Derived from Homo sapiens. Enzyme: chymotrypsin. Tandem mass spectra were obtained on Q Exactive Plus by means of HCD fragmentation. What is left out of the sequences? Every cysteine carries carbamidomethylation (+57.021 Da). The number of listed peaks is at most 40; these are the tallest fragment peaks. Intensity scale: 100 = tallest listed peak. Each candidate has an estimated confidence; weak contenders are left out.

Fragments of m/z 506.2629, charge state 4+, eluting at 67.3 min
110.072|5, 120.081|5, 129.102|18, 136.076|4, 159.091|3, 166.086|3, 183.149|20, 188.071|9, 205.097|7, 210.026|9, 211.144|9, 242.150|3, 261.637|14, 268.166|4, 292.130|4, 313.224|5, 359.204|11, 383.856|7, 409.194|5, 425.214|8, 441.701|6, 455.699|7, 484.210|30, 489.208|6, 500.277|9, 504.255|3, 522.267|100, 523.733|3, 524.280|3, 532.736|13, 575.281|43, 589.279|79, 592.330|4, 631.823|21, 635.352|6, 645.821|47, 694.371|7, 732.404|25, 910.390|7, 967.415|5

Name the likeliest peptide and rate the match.
RHDGYGSHGPLLPLPSRY
Confidence: 99%
Competing matches: none in contention

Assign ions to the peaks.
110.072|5 [imm. H], 120.081|5 [n/a], 129.102|18 [n/a], 136.076|4 [imm. Y], 159.091|3 [n/a], 166.086|3 [n/a], 183.149|20 [internal-PL-CO], 188.071|9 [n/a], 205.097|7 [n/a], 210.026|9 [n/a], 211.144|9 [internal-PL], 242.150|3 [n/a], 261.637|14 [y4^2], 268.166|4 [internal-GPL], 292.130|4 [n/a], 313.224|5 [n/a], 359.204|11 [n/a], 383.856|7 [n/a], 409.194|5 [b3], 425.214|8 [y3], 441.701|6 [n/a], 455.699|7 [b8^2], 484.210|30 [b9^2], 489.208|6 [n/a], 500.277|9 [n/a], 504.255|3 [y4-H2O], 522.267|100 [y4], 523.733|3 [b10-H2O^2], 524.280|3 [n/a], 532.736|13 [b10^2], 575.281|43 [n/a], 589.279|79 [b11^2], 592.330|4 [n/a], 631.823|21 [n/a], 635.352|6 [y5], 645.821|47 [b12^2], 694.371|7 [n/a], 732.404|25 [y6], 910.390|7 [b8], 967.415|5 [b9]

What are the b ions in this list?
b3, b8, b9, b10, b11 and b12.

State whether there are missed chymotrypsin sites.
2, located after Y5 and L11.

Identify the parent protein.
Heterogeneous nuclear ribonucleoprotein L-like (HNRNPLL, Q8WVV9), residues 287 to 304.

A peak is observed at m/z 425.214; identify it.
m/z 425.214 is identified as y3, representing the last 3 residues (SRY), charge 1+.